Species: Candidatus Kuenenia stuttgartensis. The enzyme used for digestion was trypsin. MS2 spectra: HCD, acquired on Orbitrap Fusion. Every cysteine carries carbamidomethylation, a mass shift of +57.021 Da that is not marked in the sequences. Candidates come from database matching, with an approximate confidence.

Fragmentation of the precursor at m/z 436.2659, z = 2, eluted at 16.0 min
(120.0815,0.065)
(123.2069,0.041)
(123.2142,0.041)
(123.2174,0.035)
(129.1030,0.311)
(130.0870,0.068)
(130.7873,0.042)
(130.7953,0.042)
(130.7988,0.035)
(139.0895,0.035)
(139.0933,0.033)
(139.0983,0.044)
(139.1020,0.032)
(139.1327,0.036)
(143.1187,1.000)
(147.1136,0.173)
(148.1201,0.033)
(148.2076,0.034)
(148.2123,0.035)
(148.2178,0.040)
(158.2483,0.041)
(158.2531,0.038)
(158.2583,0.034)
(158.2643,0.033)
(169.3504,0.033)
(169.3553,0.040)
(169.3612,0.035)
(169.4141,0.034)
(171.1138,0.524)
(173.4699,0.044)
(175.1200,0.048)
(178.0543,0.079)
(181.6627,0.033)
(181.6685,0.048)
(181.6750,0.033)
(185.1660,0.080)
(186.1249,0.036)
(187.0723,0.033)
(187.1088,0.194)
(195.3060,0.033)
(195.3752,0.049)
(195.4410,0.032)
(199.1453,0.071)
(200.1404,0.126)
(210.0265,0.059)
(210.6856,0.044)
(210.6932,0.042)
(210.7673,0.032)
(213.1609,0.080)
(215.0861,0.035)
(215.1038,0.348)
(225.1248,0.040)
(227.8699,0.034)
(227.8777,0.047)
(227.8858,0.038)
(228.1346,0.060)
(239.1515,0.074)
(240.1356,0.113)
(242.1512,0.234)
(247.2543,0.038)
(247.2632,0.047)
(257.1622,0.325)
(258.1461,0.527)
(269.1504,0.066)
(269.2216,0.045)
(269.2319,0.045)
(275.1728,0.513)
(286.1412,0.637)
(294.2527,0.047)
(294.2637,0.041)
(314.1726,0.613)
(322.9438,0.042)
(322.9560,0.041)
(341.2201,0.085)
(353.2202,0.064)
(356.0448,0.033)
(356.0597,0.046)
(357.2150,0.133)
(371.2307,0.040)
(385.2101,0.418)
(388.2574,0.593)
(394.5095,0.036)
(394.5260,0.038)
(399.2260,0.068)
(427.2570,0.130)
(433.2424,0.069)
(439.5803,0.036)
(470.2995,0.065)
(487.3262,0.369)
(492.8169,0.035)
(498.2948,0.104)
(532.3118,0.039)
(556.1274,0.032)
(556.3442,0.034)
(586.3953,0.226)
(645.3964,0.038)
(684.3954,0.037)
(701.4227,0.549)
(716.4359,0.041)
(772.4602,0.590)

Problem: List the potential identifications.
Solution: VADVVIQK (99%)

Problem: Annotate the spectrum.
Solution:
129.1030  y1-18
130.0870  y1-17
143.1187  a2
147.1136  y1
171.1138  b2
185.1660  int. VI-28
187.0723  int. AD
187.1088  int. DV-28
199.1453  int. VV
213.1609  int. VI
215.1038  int. DV
242.1512  int. IQ
257.1622  y2-18
258.1461  a3
275.1728  y2
286.1412  b3
314.1726  int. DVV
341.2201  int. VIQ
357.2150  a4
371.2307  y3-17
385.2101  b4
388.2574  y3
427.2570  int. DVVI
470.2995  y4-17
487.3262  y4
586.3953  y5
684.3954  y6-17
701.4227  y6
772.4602  y7

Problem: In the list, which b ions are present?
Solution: b2, b3 and b4.